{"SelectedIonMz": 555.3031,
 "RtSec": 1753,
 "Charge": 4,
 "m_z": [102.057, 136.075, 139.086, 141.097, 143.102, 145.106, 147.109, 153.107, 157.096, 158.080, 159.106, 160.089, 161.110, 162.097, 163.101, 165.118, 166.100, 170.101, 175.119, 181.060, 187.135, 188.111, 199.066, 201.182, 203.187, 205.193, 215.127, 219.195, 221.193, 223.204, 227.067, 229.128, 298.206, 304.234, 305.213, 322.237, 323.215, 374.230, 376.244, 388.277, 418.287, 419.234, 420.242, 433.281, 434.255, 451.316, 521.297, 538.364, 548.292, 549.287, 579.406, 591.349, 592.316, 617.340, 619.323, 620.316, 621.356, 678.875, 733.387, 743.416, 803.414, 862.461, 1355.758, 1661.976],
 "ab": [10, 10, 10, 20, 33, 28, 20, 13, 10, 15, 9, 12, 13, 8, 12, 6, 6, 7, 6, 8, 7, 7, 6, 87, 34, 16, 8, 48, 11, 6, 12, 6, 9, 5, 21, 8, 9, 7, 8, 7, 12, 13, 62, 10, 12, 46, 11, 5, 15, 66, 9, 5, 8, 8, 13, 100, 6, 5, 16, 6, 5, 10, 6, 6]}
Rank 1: [+304.2054]-DEALEDEDNK[+304.2054]K[+304.2054]
Probability correct: 0.99
Alternative assignments: none close
Formula: C73[13C]21H156N23[15N]3O34
Calculated mass: 2217.1893 Da
Explained intensity: 33%
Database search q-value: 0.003
Source protein: Eukaryotic translation initiation factor 2 subunit 2 (EIF2S2, P20042)
Location: 143-153
Order taken from the database: D6-K10
Ion assignments: imm(E) (102.057); cleaved tag (305.213); b1 (420.242); y1 (451.316); a2 (521.297); b2 (549.287); a3 (592.316); b3 (620.316); y6²⁺ (678.875); y7²⁺ (743.416); b5 (862.461)

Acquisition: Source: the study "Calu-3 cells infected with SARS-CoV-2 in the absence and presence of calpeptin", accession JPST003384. Origin (species): Homo sapiens. Experimental condition: strain: Calu-3; material: cells. The proteins underwent trypsin digestion. MS/MS acquired on TripleTOF 5600.